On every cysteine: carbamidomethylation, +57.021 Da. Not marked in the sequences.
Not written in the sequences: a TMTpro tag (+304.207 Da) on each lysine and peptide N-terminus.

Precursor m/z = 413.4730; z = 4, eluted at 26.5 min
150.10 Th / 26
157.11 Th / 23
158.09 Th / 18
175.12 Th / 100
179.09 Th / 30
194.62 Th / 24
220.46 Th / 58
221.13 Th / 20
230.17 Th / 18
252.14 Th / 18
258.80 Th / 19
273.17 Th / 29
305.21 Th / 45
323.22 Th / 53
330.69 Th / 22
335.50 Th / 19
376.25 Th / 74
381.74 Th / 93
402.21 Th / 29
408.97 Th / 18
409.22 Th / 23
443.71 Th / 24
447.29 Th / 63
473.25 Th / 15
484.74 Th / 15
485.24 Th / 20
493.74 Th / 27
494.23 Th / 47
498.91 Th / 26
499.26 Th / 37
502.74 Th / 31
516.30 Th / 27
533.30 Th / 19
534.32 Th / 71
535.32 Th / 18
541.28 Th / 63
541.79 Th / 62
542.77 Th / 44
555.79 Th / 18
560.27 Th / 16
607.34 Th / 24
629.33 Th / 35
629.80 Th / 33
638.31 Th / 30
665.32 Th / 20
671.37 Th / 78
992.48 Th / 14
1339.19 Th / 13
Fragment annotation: 175.12 y1 | 194.62 y3²⁺ | 252.14 y4²⁺ | 220.46 y5³⁺ | 258.80 y6³⁺ | 502.74 y8²⁺ | 335.50 y8³⁺ | 402.21 y10³⁺ | 638.31 y11²⁺ | 376.25 b1 | 447.29 b2 | 534.32 b3 | 157.11 y1-H2O | 158.09 y1-NH3 | 443.71 y7-NH3²⁺ | 493.74 y8-H2O²⁺ | 494.23 y8-NH3²⁺ | 629.80 y11-NH3²⁺ | 516.30 b3-H2O | 408.97 p-H2O⁴⁺ | 409.22 p-NH3⁴⁺ | 305.21 whole tag
Top hit: AASLTEDRDRGR [secure]
PTMs: only the fixed ones
Theoretical neutral mass: 1649.8770 Da
Precursor mass error: -8.5 ppm
Share of listed intensity explained: 50%
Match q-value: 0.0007
Order taken from the database: T5-E6, R10-G11

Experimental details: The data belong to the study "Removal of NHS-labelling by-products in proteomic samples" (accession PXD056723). Organisms in this study: Homo sapiens and Bos taurus. Peptides were generated by digestion with trypsin. Mass spectrometer Orbitrap Ascend, fragmentation HCD.